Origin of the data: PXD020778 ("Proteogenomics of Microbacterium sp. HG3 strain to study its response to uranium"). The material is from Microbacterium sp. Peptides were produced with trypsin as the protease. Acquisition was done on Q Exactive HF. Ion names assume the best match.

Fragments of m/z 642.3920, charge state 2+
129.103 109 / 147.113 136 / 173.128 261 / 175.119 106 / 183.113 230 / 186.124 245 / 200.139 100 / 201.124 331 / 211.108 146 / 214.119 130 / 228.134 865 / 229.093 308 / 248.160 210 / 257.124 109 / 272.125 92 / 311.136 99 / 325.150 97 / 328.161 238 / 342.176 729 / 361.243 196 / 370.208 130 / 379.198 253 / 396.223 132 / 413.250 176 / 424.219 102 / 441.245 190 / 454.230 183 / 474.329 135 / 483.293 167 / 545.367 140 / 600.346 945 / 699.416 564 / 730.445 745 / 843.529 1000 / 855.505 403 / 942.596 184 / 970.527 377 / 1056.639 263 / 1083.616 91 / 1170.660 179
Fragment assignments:
- y1, 147.113
- y2, 248.160
- y3, 361.243
- y4, 474.329
- y5, 545.367
- y7, 730.445
- y8, 843.529
- y9, 942.596
- y10, 1056.639
- b2, 228.134
- b3, 342.176
- b4, 441.245
- y1-H2O, 129.103
- b2-NH3, 211.108
- b3-NH3, 325.150
- b4-NH3, 424.219
- a2, 200.139
- a4, 413.250
- int. NV-CO, 186.124
- int. NV, 214.119
- int. NN, 229.093
- int. GQA, 257.124
- int. NNV, 328.161
- int. LGQA, 370.208
Candidate: INNVLGQALLTK - 0.90
Modifications: none
Chemical formula: C57H102N16O17
Calculated monoisotopic mass: 1282.7609 Da
Precursor mass error: +6.7 ppm
Intensity explained: 60%
Backbone bonds with an ion: 9 of 11
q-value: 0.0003
Observed mass: 1282.769 Da
Residues whose order the peaks leave open: I1-N2, G6-Q7